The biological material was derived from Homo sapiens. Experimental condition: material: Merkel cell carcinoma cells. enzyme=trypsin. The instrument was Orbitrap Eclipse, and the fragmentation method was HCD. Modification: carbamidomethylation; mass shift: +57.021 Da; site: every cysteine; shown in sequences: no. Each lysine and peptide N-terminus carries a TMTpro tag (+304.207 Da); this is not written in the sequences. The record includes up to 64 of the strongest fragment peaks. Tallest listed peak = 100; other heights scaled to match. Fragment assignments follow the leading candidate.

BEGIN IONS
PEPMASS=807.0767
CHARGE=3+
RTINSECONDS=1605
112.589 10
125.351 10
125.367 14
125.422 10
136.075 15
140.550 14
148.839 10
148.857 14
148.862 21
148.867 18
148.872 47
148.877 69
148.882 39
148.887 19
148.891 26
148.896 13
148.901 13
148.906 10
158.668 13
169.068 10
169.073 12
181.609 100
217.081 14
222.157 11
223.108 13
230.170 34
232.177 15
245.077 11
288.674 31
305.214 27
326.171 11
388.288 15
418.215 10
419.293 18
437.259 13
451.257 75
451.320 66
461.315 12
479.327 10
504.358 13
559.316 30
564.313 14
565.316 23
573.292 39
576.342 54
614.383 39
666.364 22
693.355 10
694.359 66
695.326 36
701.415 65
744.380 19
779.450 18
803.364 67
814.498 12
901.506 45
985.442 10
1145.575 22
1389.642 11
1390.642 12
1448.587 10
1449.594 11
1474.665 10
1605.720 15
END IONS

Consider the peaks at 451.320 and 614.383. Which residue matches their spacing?
The gap equals 163.063 and corresponds to tyrosine (Y), which has a residue mass of 163.063.

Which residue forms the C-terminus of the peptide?
Lysine, symbol K.

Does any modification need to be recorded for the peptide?
Negative.

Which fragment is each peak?
451.257 (b(5)(2+)); 803.364 (b(11)(2+)); 451.320 (y(1)); 701.415 (y(3)); 576.342 (b(2)); 901.506 (b(5)); 614.383 (y(2)); 573.292 (b(7)(2+)); 695.326 (b(9)(2+)); 288.674 (b(2)(2+)); 559.316 (b(2)-NH3); 305.214 (tag ion); 1145.575 (b(7)); 1605.720 (b(11)); 136.075 (Y immonium); 217.081 (DT internal); 1390.642 (b(9) iso1); 814.498 (y(4)); 461.315 (b(1)); 1389.642 (b(9)); 245.077 (DE internal); 326.171 (DPL internal)

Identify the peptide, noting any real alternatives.
RDPLDEDEDTDISYK, probability 0.99